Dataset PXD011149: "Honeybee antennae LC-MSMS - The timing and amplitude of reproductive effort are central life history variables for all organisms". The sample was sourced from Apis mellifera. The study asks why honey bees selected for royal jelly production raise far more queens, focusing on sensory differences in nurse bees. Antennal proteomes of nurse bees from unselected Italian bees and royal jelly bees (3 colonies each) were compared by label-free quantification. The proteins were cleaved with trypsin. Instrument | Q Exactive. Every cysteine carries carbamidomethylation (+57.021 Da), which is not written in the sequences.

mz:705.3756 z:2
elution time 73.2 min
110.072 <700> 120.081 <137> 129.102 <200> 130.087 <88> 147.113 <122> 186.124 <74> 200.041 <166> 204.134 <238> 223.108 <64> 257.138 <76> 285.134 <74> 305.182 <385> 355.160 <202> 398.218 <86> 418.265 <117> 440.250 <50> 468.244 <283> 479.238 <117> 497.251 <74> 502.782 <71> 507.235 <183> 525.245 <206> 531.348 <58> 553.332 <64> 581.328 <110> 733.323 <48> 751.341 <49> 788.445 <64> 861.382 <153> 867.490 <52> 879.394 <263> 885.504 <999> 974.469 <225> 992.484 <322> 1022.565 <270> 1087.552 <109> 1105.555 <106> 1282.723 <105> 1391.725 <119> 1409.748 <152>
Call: (-17.03)-QLYHPEQLITGK (99%)
PTMs: cyclisation to pyroglutamate on the N-terminus
Chemical formula: C65H100N16O19
Calculated mass: 1408.7351 Da
Precursor error: +1.1 ppm
Matched intensity: 85%
Species: Apis mellifera
Order not shown by the fragments: Q1-Y3
Peak annotations:
110.072 <700>(Imm-H) 120.081 <137>(?) 129.102 <200>(y1-H2O) 130.087 <88>(y1-NH3) 147.113 <122>(y1) 186.124 <74>(y2-H2O) 200.041 <166>(?) 204.134 <238>(y2) 223.108 <64>(?) 257.138 <76>(?) 285.134 <74>(?) 305.182 <385>(y3) 355.160 <202>(int PEQ) 398.218 <86>(?) 418.265 <117>(y4) 440.250 <50>(?) 468.244 <283>(int PEQL) 479.238 <117>(?) 497.251 <74>(a4) 502.782 <71>(y9-H2O++) 507.235 <183>(b4-H2O) 525.245 <206>(b4) 531.348 <58>(y5) 553.332 <64>(?) 581.328 <110>(int PEQLI) 733.323 <48>(b6-H2O) 751.341 <49>(b6) 788.445 <64>(y7) 861.382 <153>(b7-H2O) 867.490 <52>(y8-H2O) 879.394 <263>(b7) 885.504 <999>(y8) 974.469 <225>(b8-H2O) 992.484 <322>(b8) 1022.565 <270>(y9) 1087.552 <109>(b9-H2O) 1105.555 <106>(b9) 1282.723 <105>(?) 1391.725 <119>(?) 1409.748 <152>(precursor)